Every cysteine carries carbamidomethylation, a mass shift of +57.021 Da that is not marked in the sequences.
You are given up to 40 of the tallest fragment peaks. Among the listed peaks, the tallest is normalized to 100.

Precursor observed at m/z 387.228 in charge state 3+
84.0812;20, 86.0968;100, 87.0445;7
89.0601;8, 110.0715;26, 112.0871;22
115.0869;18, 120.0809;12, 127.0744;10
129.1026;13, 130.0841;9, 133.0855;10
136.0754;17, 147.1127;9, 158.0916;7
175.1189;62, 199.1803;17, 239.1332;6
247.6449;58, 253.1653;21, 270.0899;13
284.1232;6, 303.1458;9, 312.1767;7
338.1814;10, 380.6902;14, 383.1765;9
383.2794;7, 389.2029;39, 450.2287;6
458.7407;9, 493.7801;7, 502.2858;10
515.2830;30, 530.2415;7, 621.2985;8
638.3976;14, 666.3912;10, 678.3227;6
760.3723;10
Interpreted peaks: Imm-L/I at 86.0968, Imm-R-17 at 112.0871, Imm-Y at 136.0754, y(1)-17 at 158.0916, y(1) at 175.1189, a(2) at 199.1803, y(3)-17^2+ at 239.1332, y(3)^2+ at 247.6449, PGE internal at 284.1232, y(6)-17^2+ at 380.6902, b(3) at 383.2794, y(6)^2+ at 389.2029, y(7)-17^2+ at 458.7407, y(8)-17^2+ at 515.2830, a(6) at 638.3976, b(6) at 666.3912, y(6)-17 at 760.3723
Possible identities:
- LLRPGEYRR, 0.40
- another sequence or form, 0.60
Observed mass: 1158.662 Da

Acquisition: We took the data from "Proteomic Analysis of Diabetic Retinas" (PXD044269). The specimen is from Mus musculus. Protease used: trypsin. Instrument = LTQ Orbitrap Velos; fragmentation = HCD.